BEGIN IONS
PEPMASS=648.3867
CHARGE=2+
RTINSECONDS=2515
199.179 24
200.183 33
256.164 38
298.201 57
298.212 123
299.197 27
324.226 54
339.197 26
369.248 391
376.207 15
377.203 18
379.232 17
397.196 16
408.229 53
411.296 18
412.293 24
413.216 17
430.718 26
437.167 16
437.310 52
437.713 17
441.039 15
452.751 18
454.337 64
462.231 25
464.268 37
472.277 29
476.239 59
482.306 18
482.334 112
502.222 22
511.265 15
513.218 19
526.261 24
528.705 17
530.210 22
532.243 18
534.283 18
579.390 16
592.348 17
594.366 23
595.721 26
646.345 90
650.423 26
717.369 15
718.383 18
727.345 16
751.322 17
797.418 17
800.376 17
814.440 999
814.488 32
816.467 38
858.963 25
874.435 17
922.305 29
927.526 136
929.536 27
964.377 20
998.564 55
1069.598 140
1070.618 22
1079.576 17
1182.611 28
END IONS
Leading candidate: LIAALPAGISVDR, 99%
Modified residues: none
Calculated monoisotopic mass: 1294.7609 Da
Matched intensity: 67%
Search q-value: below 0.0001
Source protein: Glycosyltransferase family 1 protein (CCNA_03922, A0A0H3J1H3)
Protein's organism: Caulobacter vibrioides
Neutral mass: 1294.759 Da
What each peak is: {"814.440": "y8", "369.248": "b4", "1069.598": "y11", "927.526": "y9", "298.212": "b3", "482.334": "b5", "646.345": "y6", "454.337": "a5", "476.239": "y4", "998.564": "y10", "256.164": "int IAA", "464.268": "y9++", "650.423": "b7", "199.179": "a2", "797.418": "y8-NH3", "579.390": "b6"}

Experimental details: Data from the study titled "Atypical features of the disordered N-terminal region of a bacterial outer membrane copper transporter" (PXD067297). The sample originates from Caulobacter vibrioides NA1000. Sample conditions: strain: NA1000; medium: PYE. For digestion, trypsin was used. Measurements were performed with timsTOF Pro as the instrument.